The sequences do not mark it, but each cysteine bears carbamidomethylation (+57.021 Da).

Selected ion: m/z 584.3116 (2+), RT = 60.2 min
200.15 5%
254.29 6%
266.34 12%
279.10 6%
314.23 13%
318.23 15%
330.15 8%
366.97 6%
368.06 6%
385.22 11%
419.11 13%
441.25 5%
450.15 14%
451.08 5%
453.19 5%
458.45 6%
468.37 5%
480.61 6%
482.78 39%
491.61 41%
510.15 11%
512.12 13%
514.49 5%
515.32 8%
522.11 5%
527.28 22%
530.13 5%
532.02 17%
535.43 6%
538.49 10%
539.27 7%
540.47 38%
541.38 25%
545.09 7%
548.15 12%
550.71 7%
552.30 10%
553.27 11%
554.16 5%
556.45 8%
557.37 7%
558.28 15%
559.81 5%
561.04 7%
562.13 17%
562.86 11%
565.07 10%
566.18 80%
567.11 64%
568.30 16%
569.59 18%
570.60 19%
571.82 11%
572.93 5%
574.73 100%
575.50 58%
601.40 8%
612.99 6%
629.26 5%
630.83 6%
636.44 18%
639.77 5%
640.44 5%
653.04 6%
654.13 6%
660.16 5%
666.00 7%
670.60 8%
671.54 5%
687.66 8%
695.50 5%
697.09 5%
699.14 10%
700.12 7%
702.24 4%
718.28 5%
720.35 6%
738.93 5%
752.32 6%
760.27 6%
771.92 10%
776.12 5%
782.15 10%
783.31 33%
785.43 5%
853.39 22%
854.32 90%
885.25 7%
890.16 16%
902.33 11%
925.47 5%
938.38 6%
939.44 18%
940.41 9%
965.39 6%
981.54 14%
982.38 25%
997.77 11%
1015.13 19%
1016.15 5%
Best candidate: NAQAM[Oxidation]ADALLK[Label:13C(6)]
Est. probability: 99%
Molecular formula: C42[13C]6H84N14O17S
Mass error: +2.2 ppm
Share of listed intensity explained: 23%
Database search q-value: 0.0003
Source protein: Serine hydroxymethyltransferase, mitochondrial (Shmt2, Q9CZN7)
Residues: 357-367
Observed mass: 1166.609 Da
Residues the ladder does not order: A6-D7, A8-L9, L10-K11
Fragment annotation: {"y4": 450.15, "y7": 783.31, "y8": 854.32, "y9": 982.38, "y9(2+)": 491.61, "y10(2+)": 527.28, "b5": 532.02, "b7": 718.28, "b9": 902.33, "y9-NH3": 965.39, "y9-H2O(2+)": 482.78, "b4-H2O": 366.97, "b9-NH3": 885.25, "y4 13C": 451.08}

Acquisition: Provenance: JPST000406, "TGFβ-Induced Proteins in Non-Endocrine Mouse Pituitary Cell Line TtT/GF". Sample origin: Mus musculus. Conditions of this sample: strain: TtT/GF; material: cultured cells; silac mix: vehicle (light) and TGFβ (heavy); fraction: fraction 8. The protein sample was treated with trypsin for digestion. Spectra from LTQ Orbitrap. The fragment scans are low resolution (about ±0.5 m/z).